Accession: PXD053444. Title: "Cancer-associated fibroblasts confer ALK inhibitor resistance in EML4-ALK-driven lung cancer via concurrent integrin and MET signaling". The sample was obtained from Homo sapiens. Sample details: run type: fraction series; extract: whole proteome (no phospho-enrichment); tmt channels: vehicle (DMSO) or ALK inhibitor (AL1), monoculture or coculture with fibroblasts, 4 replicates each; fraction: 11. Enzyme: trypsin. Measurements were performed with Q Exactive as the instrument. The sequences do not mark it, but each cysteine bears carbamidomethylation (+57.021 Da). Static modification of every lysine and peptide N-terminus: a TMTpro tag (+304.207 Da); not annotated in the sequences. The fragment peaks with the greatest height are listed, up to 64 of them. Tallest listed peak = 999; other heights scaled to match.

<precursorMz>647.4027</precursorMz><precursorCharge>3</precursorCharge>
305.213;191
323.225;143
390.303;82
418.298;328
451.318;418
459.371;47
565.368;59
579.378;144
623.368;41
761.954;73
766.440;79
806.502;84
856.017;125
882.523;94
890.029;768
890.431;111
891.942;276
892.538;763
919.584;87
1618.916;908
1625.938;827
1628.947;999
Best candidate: IFSNVRINLQK (0.99)
Modifications: only the fixed ones
Elemental formula: C76[13C]14H152N20[15N]4O22
Precursor mass error: -0.1 ppm
Explained intensity: 23%
Species: Homo sapiens
Observed mass: 1939.186 Da
Order not shown by the fragments: S3-N4, V5-R6, N8-L9
What each peak is:
  305.213 whole tag
  390.303 a1
  418.298 b1
  451.318 y1
  565.368 b2
  579.378 y2
  761.954 y10^2
  766.440 b4
  806.502 y4
  919.584 y5